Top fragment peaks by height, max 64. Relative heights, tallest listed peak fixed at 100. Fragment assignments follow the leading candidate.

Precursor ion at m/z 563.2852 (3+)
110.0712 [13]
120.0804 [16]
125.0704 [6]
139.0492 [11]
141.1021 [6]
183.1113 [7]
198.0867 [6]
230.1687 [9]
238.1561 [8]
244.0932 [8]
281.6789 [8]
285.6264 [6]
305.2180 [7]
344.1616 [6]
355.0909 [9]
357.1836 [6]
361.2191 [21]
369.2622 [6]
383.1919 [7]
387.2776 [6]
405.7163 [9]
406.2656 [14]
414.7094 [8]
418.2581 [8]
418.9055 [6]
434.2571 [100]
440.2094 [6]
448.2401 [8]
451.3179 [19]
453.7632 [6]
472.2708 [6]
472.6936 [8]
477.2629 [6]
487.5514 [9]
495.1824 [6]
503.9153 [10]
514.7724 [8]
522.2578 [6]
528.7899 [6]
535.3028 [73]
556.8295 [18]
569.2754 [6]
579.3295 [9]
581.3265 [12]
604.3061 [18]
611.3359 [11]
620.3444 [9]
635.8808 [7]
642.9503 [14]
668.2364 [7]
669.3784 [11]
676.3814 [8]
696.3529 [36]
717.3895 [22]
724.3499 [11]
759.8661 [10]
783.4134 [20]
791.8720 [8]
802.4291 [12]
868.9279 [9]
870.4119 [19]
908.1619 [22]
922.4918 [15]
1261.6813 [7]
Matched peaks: 361.2191 -> y3, 604.3061 -> y5, 717.3895 -> y6, 434.2571 -> b1, 581.3265 -> b2, 696.3529 -> b3, 870.4119 -> b5, 406.2656 -> a1, 120.0804 -> immonium F
Best match: [TMTpro]-EFDSSTLNESVR
Confidence: confident, 99%
Mods: a TMTpro tag on the N-terminus
Monoisotopic mass: 1686.8385 Da
Precursor mass error: -2.8 ppm
Intensity explained: 32%
Bond coverage: 7 of 11
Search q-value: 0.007
Source protein: Protein YIPF6 (YIPF6, Q96EC8)
Position in protein: 48-59
Taxon: Homo sapiens
Observed mass: 1686.834 Da

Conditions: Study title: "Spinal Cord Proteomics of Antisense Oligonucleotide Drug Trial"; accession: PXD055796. Biological source: Homo sapiens. Sample details: run type: fraction series; material: spinal cord tissue; extract: high-pH reversed-phase peptide fraction; fraction: 43. enzyme=trypsin. The measurements used Orbitrap Astral as the mass spectrometer and HCD for fragmentation.